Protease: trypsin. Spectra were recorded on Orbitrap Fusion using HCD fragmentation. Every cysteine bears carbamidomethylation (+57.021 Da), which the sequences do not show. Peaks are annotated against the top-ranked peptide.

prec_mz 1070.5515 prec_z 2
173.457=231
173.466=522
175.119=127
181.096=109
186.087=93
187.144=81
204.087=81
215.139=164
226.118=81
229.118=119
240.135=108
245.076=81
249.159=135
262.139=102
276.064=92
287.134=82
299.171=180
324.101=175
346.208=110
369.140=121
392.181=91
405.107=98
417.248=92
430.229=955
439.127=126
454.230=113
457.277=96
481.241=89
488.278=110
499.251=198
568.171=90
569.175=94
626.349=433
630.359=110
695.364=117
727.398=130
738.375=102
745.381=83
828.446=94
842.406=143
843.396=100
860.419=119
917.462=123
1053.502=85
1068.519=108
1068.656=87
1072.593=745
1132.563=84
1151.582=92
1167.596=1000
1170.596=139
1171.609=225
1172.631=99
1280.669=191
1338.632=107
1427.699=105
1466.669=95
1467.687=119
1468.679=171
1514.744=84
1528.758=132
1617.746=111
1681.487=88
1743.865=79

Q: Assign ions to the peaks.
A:
y2	262.139
y4	430.229
y6	626.349
y7	727.398
y8	828.446
y11	1167.596
y12	1280.669
y13	1427.699
y14	1528.758
b3	299.171
b5	499.251
b8	860.419
b14	1514.744
y10-NH3	1053.502
b5-H2O	481.241
b7-H2O	695.364
b8-H2O	842.406
b8-NH3	843.396
int. AN	186.087
int. LT-CO	187.144
int. LT	215.139
int. PQ	226.118

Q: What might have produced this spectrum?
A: {"LANAELTM(ox)IPQNTTPVPADK": 0.99}